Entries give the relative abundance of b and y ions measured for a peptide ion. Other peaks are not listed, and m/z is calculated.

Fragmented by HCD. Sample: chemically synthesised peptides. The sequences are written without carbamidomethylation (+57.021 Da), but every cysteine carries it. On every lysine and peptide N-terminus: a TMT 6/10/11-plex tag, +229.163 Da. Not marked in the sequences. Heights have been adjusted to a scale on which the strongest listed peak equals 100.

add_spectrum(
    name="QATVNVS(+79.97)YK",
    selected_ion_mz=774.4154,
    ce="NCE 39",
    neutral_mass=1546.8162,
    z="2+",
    mz=[358.229, 376.276, 530.314, 743.425, 429.266, 629.382, 539.339, 460.228, 842.493],
    I=[100, 85, 78, 58, 57, 37, 28, 27, 12],
    label=["b1", "y1", "b3", "b5", "b2", "b4", "y2", "y5^2", "b6"]
)

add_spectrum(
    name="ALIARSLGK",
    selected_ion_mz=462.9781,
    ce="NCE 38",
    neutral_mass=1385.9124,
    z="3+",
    mz=[433.297, 414.291, 527.375, 633.413, 377.760, 546.381, 301.207, 376.276, 598.413, 543.863, 487.321, 430.779, 395.261, 421.276, 506.329, 477.819],
    I=[100, 57, 52, 43, 27, 27, 25, 22, 22, 18, 10, 7, 5, 5, 5, 2],
    label=["y2", "b2", "b3", "y4", "b5^2", "y3", "b1", "y1", "b4", "y8^2", "y7^2", "y6^2", "y5^2", "b6^2", "b8^2", "b7^2"]
)

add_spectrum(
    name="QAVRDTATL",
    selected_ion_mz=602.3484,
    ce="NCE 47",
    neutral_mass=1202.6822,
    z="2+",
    mz=[429.266, 358.229, 528.334, 400.235, 233.150, 132.102, 342.721, 450.759, 846.468, 486.277, 536.801, 676.362, 775.431, 799.462, 684.435],
    I=[100, 64, 61, 33, 28, 18, 14, 10, 8, 4, 4, 4, 3, 2, 1],
    label=["b2", "b1", "b3", "b5^2", "y2", "y1", "b4^2", "b6^2", "y8", "b7^2", "b8^2", "y6", "y7", "b5", "b4"]
)

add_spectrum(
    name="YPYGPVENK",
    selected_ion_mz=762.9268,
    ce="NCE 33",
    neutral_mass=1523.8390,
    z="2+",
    mz=[393.234, 1132.620, 566.814, 872.504, 815.482, 490.319, 619.361, 1035.535, 653.350, 710.371, 376.276, 436.756, 408.245, 906.492, 1149.578, 518.287, 718.430],
    I=[100, 77, 29, 23, 15, 14, 11, 11, 9, 9, 8, 5, 3, 3, 3, 2, 2],
    label=["b1", "y8", "y8^2", "y6", "y5", "y2", "y3", "b7", "b3", "b4", "y1", "y6^2", "y5^2", "b6", "b8", "y7^2", "y4"]
)

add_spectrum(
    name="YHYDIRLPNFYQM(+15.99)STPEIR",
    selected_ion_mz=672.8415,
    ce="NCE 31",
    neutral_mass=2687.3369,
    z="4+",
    mz=[774.912, 514.298, 701.377, 702.378, 856.443, 920.473, 849.413, 808.383, 921.467, 175.119, 615.346, 288.203, 516.944, 613.984, 467.921, 257.653, 977.472, 530.292, 644.356, 595.830, 662.996, 404.695, 993.990, 417.246, 539.288, 425.210, 393.234, 489.240, 308.177],
    I=[100, 74, 65, 64, 60, 39, 29, 25, 20, 19, 19, 18, 16, 14, 12, 11, 11, 8, 8, 6, 6, 5, 5, 4, 4, 3, 2, 2, 1],
    label=["b10^2", "y4", "b9^2", "y6", "b11^2", "b12^2", "y7", "b4", "b5", "y1", "y5", "y2", "b10^3", "b12^3", "b9^3", "y4^2", "y8", "b2", "b8^2", "b7^2", "b13^3", "b4^2", "b13^2", "y3", "b6^2", "y7^2", "b1", "y8^2", "y5^2"]
)

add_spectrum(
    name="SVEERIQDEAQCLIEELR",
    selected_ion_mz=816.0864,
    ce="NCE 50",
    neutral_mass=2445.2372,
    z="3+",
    mz=[175.119, 288.203, 545.313, 593.817, 317.202, 416.271, 658.338, 674.356, 757.886, 693.857, 417.246, 659.372, 415.732, 932.487, 1186.627, 536.303, 1131.583, 1260.625, 1060.546, 1315.669, 830.457, 837.901, 1375.652, 943.541, 1386.706],
    I=[100, 69, 69, 54, 52, 43, 34, 32, 20, 16, 15, 13, 11, 8, 8, 7, 7, 5, 4, 4, 3, 3, 3, 2, 2],
    label=["y1", "y2", "b3", "b8^2", "b1", "b2", "b9^2", "b4", "b11^2", "b10^2", "y3", "y5", "b5^2", "y7", "b8", "b7^2", "y9", "y10", "y8", "b9", "b5", "b12^2", "y11", "b6", "b10"]
)